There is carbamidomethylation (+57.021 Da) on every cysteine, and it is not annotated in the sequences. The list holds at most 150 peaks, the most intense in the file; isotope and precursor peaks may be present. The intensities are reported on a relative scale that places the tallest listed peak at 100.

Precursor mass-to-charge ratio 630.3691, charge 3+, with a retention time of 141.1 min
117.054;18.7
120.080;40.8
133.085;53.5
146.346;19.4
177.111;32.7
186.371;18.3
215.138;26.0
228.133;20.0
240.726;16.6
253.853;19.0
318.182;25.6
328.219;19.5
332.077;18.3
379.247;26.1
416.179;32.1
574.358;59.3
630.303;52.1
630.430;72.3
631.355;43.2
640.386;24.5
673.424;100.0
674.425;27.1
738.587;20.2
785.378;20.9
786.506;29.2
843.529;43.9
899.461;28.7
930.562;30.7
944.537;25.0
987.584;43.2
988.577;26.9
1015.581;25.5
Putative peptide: IGFLGLGLMGSGIVSNLLK
Probability: 90%
Alternative assignments: none in contention
Mods: none
Precursor mass error: -0.1 ppm
Backbone bonds with an ion: 7 of 18
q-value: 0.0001
Source protein: Cytokine-like nuclear factor N-PAC (GLYR1, Q49A26)
Protein positions: 270-288
Stretches of unproven order: I1-F3, L4-M9, S15-K19
Marked peaks: 574.358 [y5], 673.424 [y6], 786.506 [y7], 843.529 [y8], 930.562 [y9], 987.584 [y10], 318.182 [b3], 640.386 [b7-18], 228.133 [int. NL], 120.080 [immonium F], 674.425 [y6 13C]

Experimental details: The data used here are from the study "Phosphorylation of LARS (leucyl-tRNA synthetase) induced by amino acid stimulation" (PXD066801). Material from Homo sapiens was analysed. Cleaved with trypsin. Mass spectrometer: Orbitrap Eclipse.